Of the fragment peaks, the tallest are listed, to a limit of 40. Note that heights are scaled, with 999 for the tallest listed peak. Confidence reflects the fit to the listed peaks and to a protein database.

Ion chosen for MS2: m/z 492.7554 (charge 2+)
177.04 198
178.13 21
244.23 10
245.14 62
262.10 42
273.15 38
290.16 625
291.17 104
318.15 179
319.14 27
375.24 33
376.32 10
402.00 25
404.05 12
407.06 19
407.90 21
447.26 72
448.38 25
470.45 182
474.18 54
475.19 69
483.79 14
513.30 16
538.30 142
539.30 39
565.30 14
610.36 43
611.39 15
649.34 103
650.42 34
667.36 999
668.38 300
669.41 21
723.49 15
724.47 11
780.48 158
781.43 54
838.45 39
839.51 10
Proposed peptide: [Carbamidomethyl]-FLEYLDK
Conf.: very likely
Monoisotopic mass: 983.4964 Da
Mass error: -0.2 ppm
Intensity explained: 82%
Bond coverage: 6 of 6
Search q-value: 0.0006
Order taken from the database: none
Labelled peaks: 667.36 [y5]; 290.16 [a2]; 668.38 [y5 isotope]; 177.04 [a1]; 318.15 [b2]; 780.48 [y6]; 538.30 [y4]; 649.34 [y5-H2O]; 447.26 [b3]; 245.14 [y2-NH3]; 781.43 [y6 isotope]; 610.36 [b4]; 262.10 [y2]; 539.30 [y4 isotope]; 838.45 [b6]; 375.24 [y3]; 448.38 [b3 isotope]; 611.39 [b4 isotope]; 839.51 [b6 isotope]; 376.32 [y3 isotope]

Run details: Sampled organism(s): Populus tremula x Populus alba. For digestion, trypsin was used. The instrument was LTQ Orbitrap Velos. Fragment tolerance: 0.5 m/z.